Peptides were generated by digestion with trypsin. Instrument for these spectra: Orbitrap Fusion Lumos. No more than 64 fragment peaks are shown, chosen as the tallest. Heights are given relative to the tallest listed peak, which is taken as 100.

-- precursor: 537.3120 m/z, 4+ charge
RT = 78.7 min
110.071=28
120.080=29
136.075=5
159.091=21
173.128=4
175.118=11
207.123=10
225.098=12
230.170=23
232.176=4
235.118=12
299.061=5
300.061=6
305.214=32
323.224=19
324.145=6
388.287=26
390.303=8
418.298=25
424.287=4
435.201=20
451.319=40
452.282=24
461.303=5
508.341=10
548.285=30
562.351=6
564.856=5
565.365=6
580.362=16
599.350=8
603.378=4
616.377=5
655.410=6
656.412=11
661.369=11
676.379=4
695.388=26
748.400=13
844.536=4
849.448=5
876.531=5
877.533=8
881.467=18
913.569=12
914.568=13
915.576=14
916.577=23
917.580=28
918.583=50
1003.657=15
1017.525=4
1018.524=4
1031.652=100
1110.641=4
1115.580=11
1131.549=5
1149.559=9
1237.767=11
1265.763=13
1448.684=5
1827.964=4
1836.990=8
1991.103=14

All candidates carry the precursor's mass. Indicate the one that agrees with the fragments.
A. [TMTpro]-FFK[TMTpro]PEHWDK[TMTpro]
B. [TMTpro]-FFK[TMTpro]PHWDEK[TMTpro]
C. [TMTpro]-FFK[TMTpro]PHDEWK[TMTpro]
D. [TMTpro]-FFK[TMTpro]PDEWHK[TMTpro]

B

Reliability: firm, 99%
Interpreted peaks:
m/z 110.07: immonium H
m/z 120.08: immonium F
m/z 159.09: immonium W
m/z 305.21: cleaved tag
m/z 424.29: a1
m/z 451.32: y1
m/z 452.28: b1
m/z 562.35: y2-H2O
m/z 564.86: b4++
m/z 580.36: y2
m/z 599.35: b2
m/z 695.39: y3
m/z 881.47: y4
m/z 1003.66: a3
m/z 1018.52: y5
m/z 1031.65: b3
m/z 1115.58: y6
m/z 1237.77: a5
m/z 1265.76: b5